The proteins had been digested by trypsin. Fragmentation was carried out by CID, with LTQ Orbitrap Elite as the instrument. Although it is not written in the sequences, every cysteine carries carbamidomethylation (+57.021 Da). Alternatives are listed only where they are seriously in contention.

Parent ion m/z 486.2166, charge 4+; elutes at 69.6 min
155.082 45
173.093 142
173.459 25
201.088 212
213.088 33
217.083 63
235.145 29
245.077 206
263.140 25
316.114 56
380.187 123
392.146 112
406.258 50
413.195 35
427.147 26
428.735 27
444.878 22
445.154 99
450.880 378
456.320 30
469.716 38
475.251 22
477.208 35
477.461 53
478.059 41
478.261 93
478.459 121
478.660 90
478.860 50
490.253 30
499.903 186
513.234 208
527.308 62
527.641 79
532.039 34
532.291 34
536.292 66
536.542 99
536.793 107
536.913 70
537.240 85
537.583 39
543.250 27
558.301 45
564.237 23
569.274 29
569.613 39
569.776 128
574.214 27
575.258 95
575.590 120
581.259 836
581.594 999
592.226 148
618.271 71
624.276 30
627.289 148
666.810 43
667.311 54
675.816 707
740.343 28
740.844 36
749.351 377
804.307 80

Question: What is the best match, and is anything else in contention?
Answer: AEDEFPDLSSHNNHMAK [0.99]

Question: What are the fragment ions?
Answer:
y8²⁺: 469.716
y9²⁺: 513.234
y10²⁺: 569.776
y10³⁺: 380.187
y11²⁺: 627.289
y12²⁺: 675.816
y12³⁺: 450.880
y13²⁺: 749.351
y13³⁺: 499.903
y15³⁺: 581.259
y16³⁺: 624.276
b2: 201.088
b3: 316.114
b4: 445.154
b5: 592.226
b7: 804.307
y12-H2O²⁺: 666.810
y13-H2O²⁺: 740.343
y13-NH3²⁺: 740.844
b4-H2O: 427.147
b5-H2O: 574.214
a2: 173.093
int(PD): 213.088
int(ED-CO): 217.083
int(ED): 245.077
int(DEF): 392.146
y15³⁺ 13C: 581.594
y12-H2O²⁺ 13C: 667.311